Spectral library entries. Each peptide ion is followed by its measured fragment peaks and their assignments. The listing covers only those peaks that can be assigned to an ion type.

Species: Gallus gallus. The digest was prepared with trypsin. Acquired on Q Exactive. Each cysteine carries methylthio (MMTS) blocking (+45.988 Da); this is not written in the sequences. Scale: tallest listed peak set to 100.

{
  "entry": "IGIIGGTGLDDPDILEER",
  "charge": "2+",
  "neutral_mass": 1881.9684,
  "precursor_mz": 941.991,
  "mz": [143.118,171.113,175.119,284.197,304.163,341.219,546.282,659.373,871.452,986.479,1101.511,1271.608,1372.655,1468.701,1486.704,1599.790],
  "rel": [17,24,26,52,17,13,13,20,100,20,26,37,14,15,72,16],
  "assignment": ["a2","b2","y1","b3","y2","internal-GIIG","y4","y5","y7","y8","y9","y11","y12","y14-18","y14","y15"]
}
Reliability: 99%

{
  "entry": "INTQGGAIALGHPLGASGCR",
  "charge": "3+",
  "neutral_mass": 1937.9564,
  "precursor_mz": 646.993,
  "mz": [101.072,110.072,175.119,228.133,230.115,242.148,557.269,592.785,596.230,709.310,713.356,741.868,797.389,806.364,943.420,1000.443,1113.526,1184.565],
  "rel": [12,37,12,35,12,9,8,16,16,9,10,38,12,100,13,43,20,29],
  "assignment": ["immonium Q","immonium H","y1","b2","internal-TQ","internal-GAI","y11^2","y12^2","y6","y7","y15^2","y16^2","y17-17^2","y8","y9","y10","y11","y12"]
}
Reliability: 99%

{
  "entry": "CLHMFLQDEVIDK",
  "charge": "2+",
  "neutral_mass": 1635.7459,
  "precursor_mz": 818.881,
  "mz": [101.071,110.072,120.081,147.113,262.138,375.224,400.148,531.190,678.254,687.840,959.500,1163.477,1237.617],
  "rel": [16,100,14,21,34,19,64,18,12,22,14,17,25],
  "assignment": ["immonium Q","immonium H","immonium F","y1","y2","y3","b3","b4","b5","y11^2","y8","b9","y10"]
}
Reliability: 99%

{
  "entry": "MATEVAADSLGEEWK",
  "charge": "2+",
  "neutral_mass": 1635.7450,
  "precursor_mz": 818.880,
  "mz": [104.053,147.113,159.089,175.092,201.122,213.088,229.118,231.099,286.122,302.133,304.133,316.131,330.166,333.192,401.201,415.165,433.175,444.223,462.235,514.233,591.278,648.299,761.383,848.415,963.442,1034.479,1087.505,1105.516,1204.584,1333.623,1434.669],
  "rel": [22,9,9,30,9,13,6,42,24,11,25,8,19,28,13,27,21,12,13,11,7,34,13,34,34,55,6,100,39,13,11],
  "assignment": ["immonium M","y1","immonium W","a2","internal-SL","internal-TE-18","internal-EV","internal-TE","b3-18","internal-ATE","b3","internal-EW","internal-TEV","y2","internal-ATEV","b4-18","b4","y3-18","y3","b5-18","y4","y5","y6","y7","y8","y9","y10-18","y10","y11","y12","y13"]
}
Reliability: 99%

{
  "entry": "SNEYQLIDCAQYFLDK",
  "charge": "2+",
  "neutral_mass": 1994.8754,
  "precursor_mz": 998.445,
  "mz": [101.071,120.081,136.076,202.083,262.141,292.129,314.098,331.127,494.187,522.293,685.357,884.446,1033.443,1148.474,1261.559,1374.645,1502.694],
  "rel": [15,45,47,74,24,29,22,100,18,38,37,16,22,76,60,53,16],
  "assignment": ["immonium Q","immonium F","immonium Y","b2","y2","internal-YQ","b3-17","b3","b4","y4","y5","y7","y8","y9","y10","y11","y12"]
}
Reliability: 99%